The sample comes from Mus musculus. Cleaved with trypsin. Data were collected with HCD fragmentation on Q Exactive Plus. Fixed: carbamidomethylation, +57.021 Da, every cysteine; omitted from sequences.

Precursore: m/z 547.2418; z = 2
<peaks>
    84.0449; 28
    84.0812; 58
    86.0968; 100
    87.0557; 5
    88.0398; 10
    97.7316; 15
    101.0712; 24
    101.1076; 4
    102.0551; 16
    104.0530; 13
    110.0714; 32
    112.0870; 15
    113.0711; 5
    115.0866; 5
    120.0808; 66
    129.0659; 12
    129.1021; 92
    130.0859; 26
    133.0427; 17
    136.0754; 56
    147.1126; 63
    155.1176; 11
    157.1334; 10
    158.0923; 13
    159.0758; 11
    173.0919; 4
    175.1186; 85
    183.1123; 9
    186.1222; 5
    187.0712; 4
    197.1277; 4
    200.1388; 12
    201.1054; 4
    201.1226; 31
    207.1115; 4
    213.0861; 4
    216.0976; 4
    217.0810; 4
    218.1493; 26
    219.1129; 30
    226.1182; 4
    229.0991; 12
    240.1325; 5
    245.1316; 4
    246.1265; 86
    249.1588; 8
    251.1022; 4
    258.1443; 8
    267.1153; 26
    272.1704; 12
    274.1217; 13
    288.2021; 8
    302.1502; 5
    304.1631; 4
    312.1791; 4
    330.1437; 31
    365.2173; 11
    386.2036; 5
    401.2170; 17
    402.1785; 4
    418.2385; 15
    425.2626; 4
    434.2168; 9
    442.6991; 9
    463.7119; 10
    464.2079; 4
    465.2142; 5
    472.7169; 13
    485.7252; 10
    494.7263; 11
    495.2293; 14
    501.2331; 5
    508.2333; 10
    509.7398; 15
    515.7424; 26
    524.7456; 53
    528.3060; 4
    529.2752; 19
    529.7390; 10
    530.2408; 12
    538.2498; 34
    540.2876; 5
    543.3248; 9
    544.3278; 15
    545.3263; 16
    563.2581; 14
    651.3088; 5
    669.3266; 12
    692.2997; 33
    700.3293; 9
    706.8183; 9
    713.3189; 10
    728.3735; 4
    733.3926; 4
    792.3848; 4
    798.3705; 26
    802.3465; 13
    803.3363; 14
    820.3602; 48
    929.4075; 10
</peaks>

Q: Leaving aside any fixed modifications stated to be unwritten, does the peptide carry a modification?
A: No modification to report.

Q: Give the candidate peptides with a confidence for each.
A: CLQEEMQR (99%)

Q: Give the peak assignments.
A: 84.04 immonium E-H2O | 86.10 immonium L/I | 101.07 immonium Q | 102.06 immonium E | 104.05 immonium M | 112.09 immonium R-NH3 | 133.04 a(1) | 158.09 y(1)-NH3 | 175.12 y(1) | 246.13 a(2) | 274.12 b(2) | 402.18 b(3) | 434.22 y(3) | 563.26 y(4) | 692.30 y(5) | 802.35 y(6)-H2O | 803.34 y(6)-NH3 | 820.36 y(6)

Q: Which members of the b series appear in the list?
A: b2 and b3.

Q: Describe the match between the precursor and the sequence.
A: Computed m/z 547.2419, giving -0.2 ppm error.